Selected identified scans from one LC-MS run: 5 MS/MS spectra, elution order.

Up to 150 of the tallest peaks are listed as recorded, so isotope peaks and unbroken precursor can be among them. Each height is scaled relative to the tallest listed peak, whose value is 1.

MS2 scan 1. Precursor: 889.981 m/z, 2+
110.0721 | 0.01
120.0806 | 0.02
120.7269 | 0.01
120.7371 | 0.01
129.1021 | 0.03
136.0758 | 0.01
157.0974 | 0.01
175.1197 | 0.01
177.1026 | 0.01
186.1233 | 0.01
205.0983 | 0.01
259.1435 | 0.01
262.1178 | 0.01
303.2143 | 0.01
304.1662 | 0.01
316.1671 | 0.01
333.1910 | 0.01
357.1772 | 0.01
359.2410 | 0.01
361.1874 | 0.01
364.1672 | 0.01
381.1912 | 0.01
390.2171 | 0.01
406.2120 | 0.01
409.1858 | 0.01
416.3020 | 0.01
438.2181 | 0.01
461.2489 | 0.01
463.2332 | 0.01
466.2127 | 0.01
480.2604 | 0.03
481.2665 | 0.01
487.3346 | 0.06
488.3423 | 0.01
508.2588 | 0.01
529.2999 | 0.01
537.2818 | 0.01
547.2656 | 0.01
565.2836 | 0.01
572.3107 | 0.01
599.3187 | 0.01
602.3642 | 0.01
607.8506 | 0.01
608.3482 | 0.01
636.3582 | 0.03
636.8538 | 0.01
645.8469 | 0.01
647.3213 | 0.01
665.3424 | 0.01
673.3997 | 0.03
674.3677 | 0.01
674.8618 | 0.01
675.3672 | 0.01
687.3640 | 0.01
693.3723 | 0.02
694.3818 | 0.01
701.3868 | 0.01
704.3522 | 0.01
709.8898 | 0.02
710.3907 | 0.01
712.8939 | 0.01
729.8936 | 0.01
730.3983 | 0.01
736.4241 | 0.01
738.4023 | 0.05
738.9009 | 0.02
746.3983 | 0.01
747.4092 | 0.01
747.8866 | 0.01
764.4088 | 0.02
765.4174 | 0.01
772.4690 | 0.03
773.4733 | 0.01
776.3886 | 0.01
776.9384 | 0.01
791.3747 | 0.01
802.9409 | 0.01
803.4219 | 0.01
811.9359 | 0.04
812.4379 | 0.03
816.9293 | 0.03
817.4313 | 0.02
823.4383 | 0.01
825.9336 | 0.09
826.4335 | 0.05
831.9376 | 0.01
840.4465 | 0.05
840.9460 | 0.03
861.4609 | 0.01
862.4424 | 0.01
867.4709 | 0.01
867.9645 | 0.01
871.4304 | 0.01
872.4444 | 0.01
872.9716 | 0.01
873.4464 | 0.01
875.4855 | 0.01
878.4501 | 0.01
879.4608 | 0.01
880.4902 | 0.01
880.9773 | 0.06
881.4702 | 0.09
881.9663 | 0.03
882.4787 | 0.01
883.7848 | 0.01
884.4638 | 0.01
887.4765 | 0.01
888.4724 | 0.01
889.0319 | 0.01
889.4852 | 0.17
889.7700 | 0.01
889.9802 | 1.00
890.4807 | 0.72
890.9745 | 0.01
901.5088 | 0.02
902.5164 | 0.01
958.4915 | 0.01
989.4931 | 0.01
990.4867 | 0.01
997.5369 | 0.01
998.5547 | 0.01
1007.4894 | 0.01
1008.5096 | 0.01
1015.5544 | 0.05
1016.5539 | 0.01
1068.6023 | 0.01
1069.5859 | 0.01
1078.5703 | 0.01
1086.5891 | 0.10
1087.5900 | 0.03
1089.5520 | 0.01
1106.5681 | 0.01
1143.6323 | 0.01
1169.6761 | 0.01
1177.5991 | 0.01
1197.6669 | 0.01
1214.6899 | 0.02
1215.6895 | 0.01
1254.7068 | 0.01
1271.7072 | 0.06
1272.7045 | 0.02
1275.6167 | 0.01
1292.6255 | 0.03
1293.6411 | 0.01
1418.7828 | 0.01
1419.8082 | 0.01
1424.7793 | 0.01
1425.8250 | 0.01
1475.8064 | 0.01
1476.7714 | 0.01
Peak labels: y2 303.2143, y3 416.3020, y4 487.3346, y5 602.3642, y6 673.3997, y7 772.4690, y8 901.5088, y9 1015.5544, y10 1086.5891, y11 1214.6899, y11²⁺ 607.8506, y12 1271.7072, y12²⁺ 636.3582, y13 1418.7828, y13²⁺ 709.8898, y14 1475.8064, y14²⁺ 738.4023, y15²⁺ 811.9359, y16²⁺ 840.4465, b2 157.0974, b3 304.1662, b4 361.1874, b5 508.2588, b6 565.2836, b7 693.3723, b8 764.4088, b9 878.4501, b10 1007.4894, b11 1106.5681, b12 1177.5991, b13 1292.6255, b16²⁺ 816.9293, y9-H2O 997.5369, y11-NH3 1197.6669, y13-NH3²⁺ 701.3868, y14-NH3²⁺ 729.8936, y15-H2O²⁺ 802.9409, y15-NH3²⁺ 803.4219, y16-NH3²⁺ 831.9376, b6-H2O 547.2656, b8-H2O 746.3983, b10-H2O 989.4931, b11-NH3 1089.5520, b13-NH3 1275.6167, a2 129.1021, a4 333.1910, a5 480.2604, a6 537.2818, a11 1078.5703, precursor-H2O²⁺ 880.9773, precursor-NH3²⁺ 881.4702, precursor²⁺ 889.9802, internal GF-CO 177.1026, internal GK 186.1233, internal GF 205.0983, internal GFG 262.1178, internal VADA 357.1772, internal GFGK 390.2171, internal GFGF 409.1858, imm F 120.0806, a5 isotope 481.2665, y4 isotope 488.3423, y11²⁺ isotope 608.3482, y12²⁺ isotope 636.8538, b7 isotope 694.3818, y13²⁺ isotope 710.3907, y14-NH3²⁺ isotope 730.3983, y14²⁺ isotope 738.9009, b8 isotope 765.4174, y7 isotope 773.4733, y15²⁺ isotope 812.4379, b16²⁺ isotope 817.4313, y16²⁺ isotope 840.9460, b9 isotope 879.4608, precursor-NH3²⁺ isotope 881.9663, precursor²⁺ isotope 890.4807, precursor²⁺ 2nd isotope 890.9745, y8 isotope 902.5164, y9 isotope 1016.5539, y10 isotope 1087.5900, y11 isotope 1215.6895, y12 isotope 1272.7045
Match: VGFGFGKANEVADAIRK - 99%
Modifications: none
Theoretical neutral mass: 1777.9475 Da
Protein match: Small ribosomal subunit protein uS5 (rpsE, B2UQM7)
Organism: Akkermansia muciniphila

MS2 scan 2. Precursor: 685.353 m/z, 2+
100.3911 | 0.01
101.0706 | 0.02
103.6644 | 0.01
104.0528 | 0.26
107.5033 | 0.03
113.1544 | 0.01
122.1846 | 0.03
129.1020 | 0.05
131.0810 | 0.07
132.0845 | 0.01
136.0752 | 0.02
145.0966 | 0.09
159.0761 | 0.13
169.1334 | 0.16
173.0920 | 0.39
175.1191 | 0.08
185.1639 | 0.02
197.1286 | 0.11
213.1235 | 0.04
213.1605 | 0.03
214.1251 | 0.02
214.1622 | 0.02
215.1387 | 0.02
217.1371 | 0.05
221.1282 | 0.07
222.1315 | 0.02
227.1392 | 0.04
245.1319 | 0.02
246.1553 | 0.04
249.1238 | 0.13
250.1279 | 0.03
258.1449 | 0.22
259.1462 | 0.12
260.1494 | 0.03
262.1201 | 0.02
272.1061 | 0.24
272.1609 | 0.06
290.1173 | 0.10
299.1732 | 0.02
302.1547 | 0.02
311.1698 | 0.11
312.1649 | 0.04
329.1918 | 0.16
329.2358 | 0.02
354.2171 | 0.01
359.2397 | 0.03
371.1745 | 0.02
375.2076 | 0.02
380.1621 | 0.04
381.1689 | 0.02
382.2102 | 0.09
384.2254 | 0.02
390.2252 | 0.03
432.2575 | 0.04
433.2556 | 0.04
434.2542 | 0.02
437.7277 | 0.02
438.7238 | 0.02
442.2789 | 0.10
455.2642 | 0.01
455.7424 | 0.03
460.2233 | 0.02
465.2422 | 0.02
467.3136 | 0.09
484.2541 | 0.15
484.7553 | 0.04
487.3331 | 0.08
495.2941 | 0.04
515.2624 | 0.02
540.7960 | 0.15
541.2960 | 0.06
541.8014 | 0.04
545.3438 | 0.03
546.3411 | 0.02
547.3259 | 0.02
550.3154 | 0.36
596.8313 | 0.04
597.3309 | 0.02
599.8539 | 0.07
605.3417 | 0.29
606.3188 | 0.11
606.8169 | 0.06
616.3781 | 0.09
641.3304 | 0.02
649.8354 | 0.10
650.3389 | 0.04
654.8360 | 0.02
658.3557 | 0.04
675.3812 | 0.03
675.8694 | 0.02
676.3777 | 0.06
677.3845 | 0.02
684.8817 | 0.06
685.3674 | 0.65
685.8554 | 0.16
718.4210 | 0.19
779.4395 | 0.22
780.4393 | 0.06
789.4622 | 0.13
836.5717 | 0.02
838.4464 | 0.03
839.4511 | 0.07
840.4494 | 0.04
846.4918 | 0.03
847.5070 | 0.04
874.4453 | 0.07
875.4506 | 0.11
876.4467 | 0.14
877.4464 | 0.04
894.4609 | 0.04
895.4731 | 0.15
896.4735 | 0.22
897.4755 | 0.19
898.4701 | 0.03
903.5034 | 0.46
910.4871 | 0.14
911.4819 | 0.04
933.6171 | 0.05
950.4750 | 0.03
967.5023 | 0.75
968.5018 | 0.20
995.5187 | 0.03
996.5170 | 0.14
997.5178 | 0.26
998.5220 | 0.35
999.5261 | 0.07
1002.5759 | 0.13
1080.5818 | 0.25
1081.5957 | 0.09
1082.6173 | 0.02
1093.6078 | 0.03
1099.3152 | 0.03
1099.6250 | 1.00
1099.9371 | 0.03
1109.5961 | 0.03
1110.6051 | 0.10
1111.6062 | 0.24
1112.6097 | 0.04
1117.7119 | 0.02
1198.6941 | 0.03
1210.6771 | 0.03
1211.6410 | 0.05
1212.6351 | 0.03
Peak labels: y1 175.1191, y2 246.1553, y3 359.2397, y4 487.3331, y5 616.3781, y6 779.4395, y6²⁺ 390.2252, y7 910.4871, y7²⁺ 455.7424, y8 967.5023, y8²⁺ 484.2541, y9 1080.5818, y9²⁺ 540.7960, y10 1211.6410, y10²⁺ 606.3188, y11²⁺ 649.8354, b2 159.0761, b3 290.1173, b5 460.2233, y8-NH3 950.4750, y11-NH3²⁺ 641.3304, b3-H2O 272.1061, a2 131.0810, a3 262.1201, internal MLG 302.1547, imm M 104.0528, imm Y 136.0752, a2 isotope 132.0845, y8²⁺ isotope 484.7553, y9²⁺ isotope 541.2960, y9²⁺ 2nd isotope 541.8014, y10²⁺ isotope 606.8169, y11²⁺ isotope 650.3389, y6 isotope 780.4393, y8 isotope 968.5018, y10 isotope 1212.6351
Match: ASMLGMYEKLAR - 99%
Modifications: none
Theoretical neutral mass: 1368.6894 Da
Protein match: Uncharacterized protein (Amuc_0513, B2UNY1)
Organism: Akkermansia muciniphila
Likely interfering peptide: TAVPVNALYLPGR/2 at m/z 685.89, with b2 173.0920, b3 272.1609, y3 329.1918, y4 442.2789, y5 605.3417, y6 718.4210, y7 789.4622, y8 903.5034, y9 1002.5759, y10 1099.6250, y11 1198.6941

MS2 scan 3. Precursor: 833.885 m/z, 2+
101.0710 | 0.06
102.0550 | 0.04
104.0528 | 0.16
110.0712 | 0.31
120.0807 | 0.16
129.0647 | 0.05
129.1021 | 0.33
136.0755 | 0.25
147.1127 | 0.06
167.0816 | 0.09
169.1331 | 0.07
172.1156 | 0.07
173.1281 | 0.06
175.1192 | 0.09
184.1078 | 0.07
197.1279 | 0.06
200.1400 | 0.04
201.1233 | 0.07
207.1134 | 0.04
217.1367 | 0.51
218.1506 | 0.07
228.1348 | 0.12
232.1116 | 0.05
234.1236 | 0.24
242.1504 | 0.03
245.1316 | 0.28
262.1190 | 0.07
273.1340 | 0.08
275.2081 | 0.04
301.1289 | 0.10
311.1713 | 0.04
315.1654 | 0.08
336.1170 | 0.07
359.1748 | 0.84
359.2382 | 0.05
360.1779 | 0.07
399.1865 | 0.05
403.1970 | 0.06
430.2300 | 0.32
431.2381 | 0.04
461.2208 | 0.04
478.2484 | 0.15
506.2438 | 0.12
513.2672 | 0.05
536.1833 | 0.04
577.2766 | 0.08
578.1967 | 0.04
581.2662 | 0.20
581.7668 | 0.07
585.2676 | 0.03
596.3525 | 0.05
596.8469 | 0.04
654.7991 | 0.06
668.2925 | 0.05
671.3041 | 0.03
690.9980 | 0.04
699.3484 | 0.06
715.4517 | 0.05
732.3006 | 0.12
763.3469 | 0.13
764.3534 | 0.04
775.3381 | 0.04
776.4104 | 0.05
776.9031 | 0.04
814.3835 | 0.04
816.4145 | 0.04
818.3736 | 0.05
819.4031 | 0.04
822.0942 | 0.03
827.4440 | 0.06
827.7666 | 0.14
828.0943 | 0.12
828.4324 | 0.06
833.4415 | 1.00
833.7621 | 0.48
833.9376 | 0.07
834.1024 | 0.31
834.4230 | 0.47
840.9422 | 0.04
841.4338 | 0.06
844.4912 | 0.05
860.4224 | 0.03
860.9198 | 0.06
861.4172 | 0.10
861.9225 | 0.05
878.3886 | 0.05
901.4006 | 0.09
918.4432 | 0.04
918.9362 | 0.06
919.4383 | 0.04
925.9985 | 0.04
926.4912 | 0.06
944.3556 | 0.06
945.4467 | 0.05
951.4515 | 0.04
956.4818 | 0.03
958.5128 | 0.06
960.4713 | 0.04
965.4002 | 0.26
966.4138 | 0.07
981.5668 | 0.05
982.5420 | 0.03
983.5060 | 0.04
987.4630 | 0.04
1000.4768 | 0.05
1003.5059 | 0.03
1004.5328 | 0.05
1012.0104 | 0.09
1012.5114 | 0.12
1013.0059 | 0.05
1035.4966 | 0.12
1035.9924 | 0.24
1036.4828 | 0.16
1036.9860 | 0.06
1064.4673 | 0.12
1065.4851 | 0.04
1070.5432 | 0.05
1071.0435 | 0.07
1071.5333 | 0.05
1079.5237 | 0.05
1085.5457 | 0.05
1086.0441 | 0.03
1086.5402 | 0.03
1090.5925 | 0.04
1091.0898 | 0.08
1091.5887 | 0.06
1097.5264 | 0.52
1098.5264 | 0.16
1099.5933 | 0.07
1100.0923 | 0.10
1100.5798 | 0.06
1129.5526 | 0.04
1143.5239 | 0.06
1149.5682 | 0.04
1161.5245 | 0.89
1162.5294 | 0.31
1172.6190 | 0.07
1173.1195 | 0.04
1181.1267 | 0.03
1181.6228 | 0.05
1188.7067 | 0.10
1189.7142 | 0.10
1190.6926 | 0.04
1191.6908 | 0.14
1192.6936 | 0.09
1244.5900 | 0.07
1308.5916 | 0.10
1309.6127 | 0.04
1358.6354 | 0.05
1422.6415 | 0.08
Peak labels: y1 147.1127, y2 218.1506, y4 430.2300, y6 763.3469, y8 965.4002, y9 1064.4673, y10 1161.5245, y10²⁺ 581.2662, y11 1308.5916, y11²⁺ 654.7991, y12 1422.6415, b2 245.1316, b3 359.1748, b4 506.2438, y1-H2O 129.1021, y2-H2O 200.1400, y2-NH3 201.1233, y3-H2O 315.1654, y5-CH4SO 513.2672, y6-CH4SO 699.3484, y8-CH4SO 901.4006, y9-CH4SO 1000.4768, y10-CH4SO 1097.5264, y10-H2O 1143.5239, y11-CH4SO 1244.5900, y12-CH4SO 1358.6354, a2 217.1367, a4 478.2484, internal PV-CO 169.1331, internal PV 197.1279, internal IN 228.1348, internal NF-CO 234.1236, internal NF 262.1190, internal PVSD 399.1865, internal SDWM(ox) 536.1833, internal PVSDW 585.2676, internal PVSDWM(ox) 732.3006, imm M 104.0528, imm F 120.0807, b3 isotope 360.1779, y10²⁺ isotope 581.7668, y6 isotope 764.3534, y10-CH4SO isotope 1098.5264, y10 isotope 1162.5294
Match: MINFPVSDWM(ox)PDAK - 98%
Modifications: oxidation on M10
Theoretical neutral mass: 1665.7531 Da
Protein match: succinate dehydrogenase (Amuc_0985, B2UQS9)
Organism: Akkermansia muciniphila

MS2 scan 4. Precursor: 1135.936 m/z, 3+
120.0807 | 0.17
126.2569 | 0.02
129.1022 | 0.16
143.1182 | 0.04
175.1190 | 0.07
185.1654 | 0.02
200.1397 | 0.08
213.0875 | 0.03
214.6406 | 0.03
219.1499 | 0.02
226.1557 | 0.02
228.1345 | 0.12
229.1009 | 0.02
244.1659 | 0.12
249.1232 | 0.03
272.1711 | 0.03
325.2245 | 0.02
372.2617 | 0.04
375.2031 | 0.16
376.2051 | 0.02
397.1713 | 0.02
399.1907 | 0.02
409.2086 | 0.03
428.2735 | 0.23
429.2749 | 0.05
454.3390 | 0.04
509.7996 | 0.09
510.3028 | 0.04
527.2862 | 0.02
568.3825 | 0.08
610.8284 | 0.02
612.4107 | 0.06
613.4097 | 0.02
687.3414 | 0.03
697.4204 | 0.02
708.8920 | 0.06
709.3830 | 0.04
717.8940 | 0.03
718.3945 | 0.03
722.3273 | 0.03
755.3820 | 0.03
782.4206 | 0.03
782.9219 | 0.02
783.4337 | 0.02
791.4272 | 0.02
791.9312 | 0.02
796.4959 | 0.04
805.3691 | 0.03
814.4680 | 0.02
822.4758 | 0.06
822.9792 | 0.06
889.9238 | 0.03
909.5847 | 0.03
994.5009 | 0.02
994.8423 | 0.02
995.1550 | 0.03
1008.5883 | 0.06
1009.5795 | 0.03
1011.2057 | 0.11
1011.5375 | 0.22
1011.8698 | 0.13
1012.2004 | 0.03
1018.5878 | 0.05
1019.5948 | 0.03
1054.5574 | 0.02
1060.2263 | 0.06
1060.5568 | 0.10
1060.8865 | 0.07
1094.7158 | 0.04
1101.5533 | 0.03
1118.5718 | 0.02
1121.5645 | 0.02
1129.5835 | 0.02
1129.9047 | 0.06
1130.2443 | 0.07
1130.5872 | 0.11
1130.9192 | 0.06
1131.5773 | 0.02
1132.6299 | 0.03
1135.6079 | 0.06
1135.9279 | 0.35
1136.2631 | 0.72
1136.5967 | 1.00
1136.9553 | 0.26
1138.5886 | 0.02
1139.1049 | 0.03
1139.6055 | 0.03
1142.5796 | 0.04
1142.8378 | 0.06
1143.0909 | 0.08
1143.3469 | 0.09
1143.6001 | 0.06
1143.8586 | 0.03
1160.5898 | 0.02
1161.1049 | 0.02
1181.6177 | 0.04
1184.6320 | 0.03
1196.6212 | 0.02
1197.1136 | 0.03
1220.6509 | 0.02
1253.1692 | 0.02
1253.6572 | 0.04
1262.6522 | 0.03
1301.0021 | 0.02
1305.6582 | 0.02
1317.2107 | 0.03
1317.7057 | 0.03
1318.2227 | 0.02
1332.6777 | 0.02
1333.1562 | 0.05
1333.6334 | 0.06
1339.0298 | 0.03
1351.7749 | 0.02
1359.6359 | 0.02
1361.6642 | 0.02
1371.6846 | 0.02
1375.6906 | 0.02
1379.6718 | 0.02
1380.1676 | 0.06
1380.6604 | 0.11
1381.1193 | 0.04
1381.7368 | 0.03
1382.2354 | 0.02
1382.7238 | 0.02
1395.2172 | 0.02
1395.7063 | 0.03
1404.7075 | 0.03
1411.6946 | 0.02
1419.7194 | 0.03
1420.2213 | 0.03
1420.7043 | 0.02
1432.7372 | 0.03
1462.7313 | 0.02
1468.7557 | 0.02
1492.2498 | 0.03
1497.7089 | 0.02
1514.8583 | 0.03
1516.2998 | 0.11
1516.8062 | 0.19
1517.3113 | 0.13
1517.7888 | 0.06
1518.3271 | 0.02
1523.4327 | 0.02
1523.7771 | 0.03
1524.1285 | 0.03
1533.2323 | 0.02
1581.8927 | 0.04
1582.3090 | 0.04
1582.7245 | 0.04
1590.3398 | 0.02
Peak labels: y2 244.1659, y3 372.2617, y5 568.3825, y6 697.4204, y7 796.4959, y8 909.5847, y14 1514.8583, y15²⁺ 814.4680, y22²⁺ 1139.1049, y23²⁺ 1196.6212, y24²⁺ 1253.1692, y25²⁺ 1317.2107, y26²⁺ 1381.7368, y29²⁺ 1516.2998, y29³⁺ 1011.2057, y30³⁺ 1060.2263, b2 228.1345, b3 375.2031, b10 1129.5835, b17²⁺ 889.9238, b25²⁺ 1305.6582, b27²⁺ 1419.7194, b29²⁺ 1517.7888, y1-H2O 129.1022, y2-H2O 226.1557, b7-H2O 755.3820, a2 200.1397, precursor³⁺ 1135.9279, internal PVK 325.2245, internal PATE 399.1907, internal PATEK 527.2862, imm F 120.0807, b3 isotope 376.2051, y29³⁺ isotope 1011.5375, y29³⁺ 2nd isotope 1011.8698, y29³⁺ 3rd isotope 1012.2004, y30³⁺ isotope 1060.5568, y30³⁺ 2nd isotope 1060.8865, precursor³⁺ isotope 1136.2631, precursor³⁺ 2nd isotope 1136.5967, y22²⁺ isotope 1139.6055, y23²⁺ isotope 1197.1136, y25²⁺ isotope 1317.7057, y26²⁺ isotope 1382.2354, b27²⁺ isotope 1420.2213, y29²⁺ isotope 1516.8062, y29²⁺ 2nd isotope 1517.3113
Match: NLFPATEKLDGCTVSMALYDAAGKLVEPVKPK - 90%
Modifications: none
Theoretical neutral mass: 3404.7724 Da
Protein match: beta-galactosidase (Amuc_0824, B2UQC2)
Organism: Akkermansia muciniphila

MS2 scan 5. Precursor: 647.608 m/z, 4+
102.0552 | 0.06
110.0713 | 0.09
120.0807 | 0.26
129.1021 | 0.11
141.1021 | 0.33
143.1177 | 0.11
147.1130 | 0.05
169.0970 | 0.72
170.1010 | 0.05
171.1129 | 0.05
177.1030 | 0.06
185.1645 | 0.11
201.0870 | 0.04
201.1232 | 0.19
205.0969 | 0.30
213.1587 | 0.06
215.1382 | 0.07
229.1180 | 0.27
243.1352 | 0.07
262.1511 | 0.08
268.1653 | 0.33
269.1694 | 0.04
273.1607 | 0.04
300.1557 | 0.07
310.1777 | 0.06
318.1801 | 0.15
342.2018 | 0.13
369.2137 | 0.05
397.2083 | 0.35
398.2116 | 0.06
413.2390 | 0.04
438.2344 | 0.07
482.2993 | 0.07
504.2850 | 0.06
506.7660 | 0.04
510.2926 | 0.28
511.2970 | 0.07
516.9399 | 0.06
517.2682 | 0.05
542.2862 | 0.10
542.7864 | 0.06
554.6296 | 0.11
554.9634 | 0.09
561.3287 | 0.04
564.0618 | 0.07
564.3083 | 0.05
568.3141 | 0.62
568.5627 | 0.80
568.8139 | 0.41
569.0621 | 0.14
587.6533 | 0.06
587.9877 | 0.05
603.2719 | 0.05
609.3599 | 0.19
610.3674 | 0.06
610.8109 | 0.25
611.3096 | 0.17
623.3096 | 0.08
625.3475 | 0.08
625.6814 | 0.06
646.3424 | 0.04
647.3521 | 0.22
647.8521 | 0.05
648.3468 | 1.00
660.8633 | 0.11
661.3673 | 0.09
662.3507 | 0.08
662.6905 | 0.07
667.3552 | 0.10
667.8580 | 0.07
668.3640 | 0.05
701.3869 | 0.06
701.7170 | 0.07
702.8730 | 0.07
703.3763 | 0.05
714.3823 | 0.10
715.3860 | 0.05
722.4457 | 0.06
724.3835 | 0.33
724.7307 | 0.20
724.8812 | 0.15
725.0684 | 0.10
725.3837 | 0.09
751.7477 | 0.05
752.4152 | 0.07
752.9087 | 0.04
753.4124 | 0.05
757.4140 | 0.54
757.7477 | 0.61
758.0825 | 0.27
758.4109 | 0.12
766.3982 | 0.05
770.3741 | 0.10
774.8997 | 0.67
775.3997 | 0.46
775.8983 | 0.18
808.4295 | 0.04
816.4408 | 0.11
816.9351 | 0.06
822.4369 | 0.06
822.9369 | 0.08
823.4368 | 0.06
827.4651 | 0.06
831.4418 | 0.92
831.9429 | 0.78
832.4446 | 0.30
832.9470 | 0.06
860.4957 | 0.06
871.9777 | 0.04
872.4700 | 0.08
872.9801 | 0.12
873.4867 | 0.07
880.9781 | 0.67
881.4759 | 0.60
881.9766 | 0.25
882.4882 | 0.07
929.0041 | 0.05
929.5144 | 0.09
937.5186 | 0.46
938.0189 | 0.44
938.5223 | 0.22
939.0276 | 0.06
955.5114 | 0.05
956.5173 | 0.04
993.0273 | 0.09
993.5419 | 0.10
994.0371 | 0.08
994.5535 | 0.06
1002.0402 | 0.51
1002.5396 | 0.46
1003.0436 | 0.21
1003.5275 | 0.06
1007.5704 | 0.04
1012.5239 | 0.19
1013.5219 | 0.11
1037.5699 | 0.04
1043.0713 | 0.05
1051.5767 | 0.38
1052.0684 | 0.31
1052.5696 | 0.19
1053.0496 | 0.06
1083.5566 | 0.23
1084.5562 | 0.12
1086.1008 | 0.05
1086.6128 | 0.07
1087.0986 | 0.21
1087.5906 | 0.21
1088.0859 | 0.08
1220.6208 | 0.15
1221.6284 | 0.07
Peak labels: y1 147.1130, y2 310.1777, y4 438.2344, y6 623.3096, y7 770.3741, y9 955.5114, y10 1012.5239, y10²⁺ 506.7660, y11 1083.5566, y11²⁺ 542.2862, y12 1220.6208, y12²⁺ 610.8109, y13²⁺ 667.3552, y14²⁺ 724.3835, y15²⁺ 774.8997, y15³⁺ 516.9399, y16²⁺ 831.4418, y16³⁺ 554.6296, y17²⁺ 880.9781, y17³⁺ 587.6533, y18²⁺ 937.5186, y18³⁺ 625.3475, y19²⁺ 1002.0402, y20²⁺ 1051.5767, y20³⁺ 701.3869, y21²⁺ 1087.0986, y22³⁺ 757.4140, y22⁴⁺ 568.3141, b2 205.0969, b3 318.1801, b7 714.3823, b8 827.4651, y1-H2O 129.1021, y16-H2O²⁺ 822.4369, y16-NH3²⁺ 822.9369, y17-H2O²⁺ 871.9777, y17-NH3²⁺ 872.4700, y18-NH3²⁺ 929.0041, y19-H2O²⁺ 993.0273, y20-NH3²⁺ 1043.0713, a2 177.1030, internal PA-CO 141.1021, internal GI-CO 143.1177, internal PA 169.0970, internal GI 171.1129, internal LV-CO 185.1645, internal VE-CO 201.1232, internal LV 213.1587, internal LT 215.1382, internal VE 229.1180, internal EL 243.1352, internal GIP 268.1653, internal AVE 300.1557, internal VEL 342.2018, internal PAVE 397.2083, internal AVEL 413.2390, internal PAVEL 510.2926, internal PAVELV 609.3599, imm E 102.0552, imm H 110.0713, imm F 120.0807, internal PA isotope 170.1010, internal GIP isotope 269.1694, internal PAVE isotope 398.2116, internal PAVEL isotope 511.2970, y11²⁺ isotope 542.7864, y16³⁺ isotope 554.9634, y22⁴⁺ isotope 568.5627, y22⁴⁺ 2nd isotope 568.8139, y22⁴⁺ 3rd isotope 569.0621, y17³⁺ isotope 587.9877, internal PAVELV isotope 610.3674, y12²⁺ isotope 611.3096, y18³⁺ isotope 625.6814, y13²⁺ isotope 667.8580, y13²⁺ 2nd isotope 668.3640, y20³⁺ isotope 701.7170, b7 isotope 715.3860, y14²⁺ isotope 724.8812, y14²⁺ 2nd isotope 725.3837, y22³⁺ isotope 757.7477, y22³⁺ 2nd isotope 758.0825, y22³⁺ 3rd isotope 758.4109, y15²⁺ isotope 775.3997, y15²⁺ 2nd isotope 775.8983, y16-NH3²⁺ isotope 823.4368, y16²⁺ isotope 831.9429, y16²⁺ 2nd isotope 832.4446, y16²⁺ 3rd isotope 832.9470, y17²⁺ isotope 881.4759, y17²⁺ 2nd isotope 881.9766, y18²⁺ isotope 938.0189, y18²⁺ 2nd isotope 938.5223, y18²⁺ 3rd isotope 939.0276, y9 isotope 956.5173, y19²⁺ isotope 1002.5396, y19²⁺ 2nd isotope 1003.0436, y10 isotope 1013.5219, y11 isotope 1084.5562, y12 isotope 1221.6284
Match: FGIPAVELVLTNLHAGGKFGQGAYK - 99%
Modifications: none
Theoretical neutral mass: 2586.3958 Da
Protein match: DNA gyrase subunit B (gyrB, B2URM5)
Organism: Akkermansia muciniphila

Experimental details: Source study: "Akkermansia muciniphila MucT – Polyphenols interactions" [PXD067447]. The biological material was derived from Akkermansia muciniphila ATCC BAA-835. Sample details: strain: MucT (ATCC BAA-835); material: cells; medium: basal medium; treatment: vehicle control; time: 21 h. Proteins were subjected to digestion with trypsin. Spectra from Orbitrap Exploris 480, fragmentation method HCD.